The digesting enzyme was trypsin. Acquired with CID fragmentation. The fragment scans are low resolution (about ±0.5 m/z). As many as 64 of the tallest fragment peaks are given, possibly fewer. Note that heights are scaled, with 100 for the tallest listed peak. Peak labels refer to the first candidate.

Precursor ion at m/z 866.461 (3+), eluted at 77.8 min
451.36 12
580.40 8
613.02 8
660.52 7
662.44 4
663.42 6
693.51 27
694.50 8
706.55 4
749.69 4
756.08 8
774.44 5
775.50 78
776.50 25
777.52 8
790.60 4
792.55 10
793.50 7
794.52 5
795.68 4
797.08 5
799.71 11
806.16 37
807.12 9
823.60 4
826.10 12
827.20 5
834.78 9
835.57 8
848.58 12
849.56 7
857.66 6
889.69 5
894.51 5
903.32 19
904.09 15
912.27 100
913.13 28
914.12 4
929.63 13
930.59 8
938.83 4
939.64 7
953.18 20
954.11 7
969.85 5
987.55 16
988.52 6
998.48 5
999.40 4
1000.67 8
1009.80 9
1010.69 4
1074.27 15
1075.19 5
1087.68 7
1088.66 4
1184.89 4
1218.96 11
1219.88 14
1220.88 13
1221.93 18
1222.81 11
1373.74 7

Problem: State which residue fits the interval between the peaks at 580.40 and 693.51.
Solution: Gap of 113.11 observed, consistent with residue mass 113.08 for leucine or isoleucine (L/I).

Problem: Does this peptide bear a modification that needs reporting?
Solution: Yes. Modification(s): a TMTpro tag on the N-terminus and a TMTpro tag on K20.

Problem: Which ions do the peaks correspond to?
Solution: y1 +K(+304.21) 451.36, y2 +E 580.40, y3 +L 693.51, y4 +V 792.55, y5 +H 929.63, y6 +A 1000.67, y7 +S 1087.68, y8^2+ +H 613.02, y12^2+ 806.16, y14^2+ +PD 912.27, b5 660.52, b6 +D 775.50, b8 +PD 987.55, b12 1373.74, b13^2+ +H 756.08, b14^2+ +S 799.71, b15^2+ +A 834.78, b17^2+ +HV 953.18, b18^2+ +L 1009.80, b19^2+ +E 1074.27, b15-H2O^2+ 826.10, b16-H2O^2+ 894.51, y3 iso1 694.50, b6 iso1 776.50, y5 iso1 930.59, b8 iso1 988.52, y7 iso1 1088.66

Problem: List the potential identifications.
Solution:
* (+304.21)-GGAAVDPDSGLEHSAHVLEK(+304.21) 0.99

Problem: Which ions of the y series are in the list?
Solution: y1, y2, y3, y4, y5, y6, y7, y8, y12 and y14.

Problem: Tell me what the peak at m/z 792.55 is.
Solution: The ion y4 accounts for m/z 792.55: the last 4 residues (VLEK), charge 1+.